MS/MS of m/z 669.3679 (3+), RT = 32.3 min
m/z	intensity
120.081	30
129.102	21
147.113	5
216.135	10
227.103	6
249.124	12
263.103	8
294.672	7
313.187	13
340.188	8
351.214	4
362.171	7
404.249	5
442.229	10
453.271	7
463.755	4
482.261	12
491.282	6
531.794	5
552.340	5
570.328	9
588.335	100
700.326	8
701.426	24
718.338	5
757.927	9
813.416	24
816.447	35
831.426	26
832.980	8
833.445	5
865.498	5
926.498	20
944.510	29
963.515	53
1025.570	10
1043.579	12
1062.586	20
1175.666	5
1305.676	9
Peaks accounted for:
147.113: y1
404.249: y3
491.282: y4
588.335: y5
294.672: y5²⁺
701.426: y6
351.214: y6²⁺
816.447: y7
963.515: y8
482.261: y8²⁺
1062.586: y9
531.794: y9²⁺
1175.666: y10
757.927: y13²⁺
865.498: y15²⁺
718.338: b6
831.426: b7
944.510: b8
1043.579: b9
1305.676: b11
129.102: y1-H2O
570.328: y5-H2O
700.326: b6-H2O
813.416: b7-H2O
926.498: b8-H2O
463.755: b8-H2O²⁺
1025.570: b9-H2O
249.124: a2
216.135: internal-SK
227.103: internal-PE
263.103: internal-FD
313.187: internal-SKP
340.188: internal-PEI
362.171: internal-VFD
442.229: internal-SKPE
453.271: internal-PEIL
552.340: internal-PEILV
120.081: immonium F
Rank 1: EFSKPEILVFDIPSKEK
Assignment confidence: confident, 99%
PTMs: none
Mass error: +2.3 ppm
Matched intensity: 98%
Backbone bonds with an ion: 12 of 16
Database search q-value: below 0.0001
Organism: Cellulophaga lytica
Stretches of unproven order: E1-F2, S3-K4, P5-E6, K15-E16

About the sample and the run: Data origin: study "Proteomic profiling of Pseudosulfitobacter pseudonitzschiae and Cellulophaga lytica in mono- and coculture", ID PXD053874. Species listed for the study: Cellulophaga lytica and Pseudosulfitobacter pseudonitzschiae. Experimental condition: material: cells from agar colonies; medium: RMAR agar (1.2% agar). Proteins were digested with trypsin. The fragmentation method was HCD, and the measurements were made on Orbitrap Exploris 480.